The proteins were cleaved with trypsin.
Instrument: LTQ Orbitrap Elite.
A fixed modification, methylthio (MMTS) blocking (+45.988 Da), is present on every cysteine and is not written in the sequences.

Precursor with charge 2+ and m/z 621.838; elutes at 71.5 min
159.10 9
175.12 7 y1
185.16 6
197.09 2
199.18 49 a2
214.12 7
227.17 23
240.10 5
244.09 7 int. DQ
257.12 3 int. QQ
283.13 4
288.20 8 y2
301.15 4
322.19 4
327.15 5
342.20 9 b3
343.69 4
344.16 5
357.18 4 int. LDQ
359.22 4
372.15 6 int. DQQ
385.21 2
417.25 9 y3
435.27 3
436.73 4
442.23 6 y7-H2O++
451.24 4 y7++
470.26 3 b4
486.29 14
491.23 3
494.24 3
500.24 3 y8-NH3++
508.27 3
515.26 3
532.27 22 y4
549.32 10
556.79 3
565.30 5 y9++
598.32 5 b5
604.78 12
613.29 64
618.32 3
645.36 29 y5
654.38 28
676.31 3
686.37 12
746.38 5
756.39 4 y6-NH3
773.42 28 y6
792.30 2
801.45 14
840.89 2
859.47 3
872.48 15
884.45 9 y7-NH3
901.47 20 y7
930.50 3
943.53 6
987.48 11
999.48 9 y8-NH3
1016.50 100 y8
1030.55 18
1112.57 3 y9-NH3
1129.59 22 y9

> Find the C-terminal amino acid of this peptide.
R (arginine).

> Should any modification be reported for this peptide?
No, none.

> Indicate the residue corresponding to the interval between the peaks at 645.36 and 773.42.
Observed 128.06, residue mass 128.06, matched to glutamine (Q).

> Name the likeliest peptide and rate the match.
ILDQQIDELR
How sure: 99%

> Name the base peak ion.
The annotation at m/z 1016.50 is y8, which stands for the last 8 residues (DQQIDELR), charge 1+.

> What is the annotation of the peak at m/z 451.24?
m/z 451.24: y7++, the last 7 residues (QQIDELR), charge 2+.